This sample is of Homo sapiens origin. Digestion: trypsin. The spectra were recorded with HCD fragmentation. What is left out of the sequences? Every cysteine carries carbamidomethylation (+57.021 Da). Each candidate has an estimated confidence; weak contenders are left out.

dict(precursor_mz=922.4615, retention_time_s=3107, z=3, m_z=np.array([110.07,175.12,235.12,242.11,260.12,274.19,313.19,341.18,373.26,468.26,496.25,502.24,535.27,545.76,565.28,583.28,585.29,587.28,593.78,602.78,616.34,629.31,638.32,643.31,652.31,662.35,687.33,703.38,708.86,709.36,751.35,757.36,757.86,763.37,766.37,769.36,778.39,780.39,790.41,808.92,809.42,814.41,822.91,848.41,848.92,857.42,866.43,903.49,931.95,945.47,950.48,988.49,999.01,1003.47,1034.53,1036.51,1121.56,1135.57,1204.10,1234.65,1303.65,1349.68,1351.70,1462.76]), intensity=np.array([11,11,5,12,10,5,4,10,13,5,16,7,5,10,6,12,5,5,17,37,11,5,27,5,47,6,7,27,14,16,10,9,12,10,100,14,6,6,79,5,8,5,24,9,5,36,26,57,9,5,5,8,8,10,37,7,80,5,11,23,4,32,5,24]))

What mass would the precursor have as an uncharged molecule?
2764.363 Da, found by subtracting 1.00728 from the m/z and multiplying the difference by 3.

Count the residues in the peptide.
Number of residues: 25.

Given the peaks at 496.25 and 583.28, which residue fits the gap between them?
The spacing of 87.03 matches serine (S), whose residue mass is 87.03.

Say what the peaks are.
ion	m/z
y1	175.12
y2	274.19
y3	373.26
y5	616.34
y6	703.38
y7	790.41
y8	903.49
y9	1034.53
y10	1121.56
y11	1234.65
y12	1349.68
y13	1462.76
y17^2	950.48
y18^2	999.01
y20^2	1135.57
y21^2	1204.10
b3	260.12
b5	496.25
b6	583.28
b7	769.36
b9	1003.47
b9^2	502.24
b10^2	545.76
b11^2	602.78
b12^2	652.31
b13^2	708.86
b14^2	766.37
b15^2	822.91
b17^2	931.95
b18^2	988.49
b3-H2O	242.11
b4-H2O	341.18
b6-H2O	565.28
b7-H2O	751.35
b8-H2O	848.41
b11-H2O^2	593.78
b12-H2O^2	643.31
b14-H2O^2	757.36
b14-NH3^2	757.86
b16-H2O^2	857.42
a5	468.26
internal PH	235.12
H immonium	110.07
b13^2 iso1	709.36

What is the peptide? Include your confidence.
SATVHSWPHSNVLDISMLSSQDVVR, very high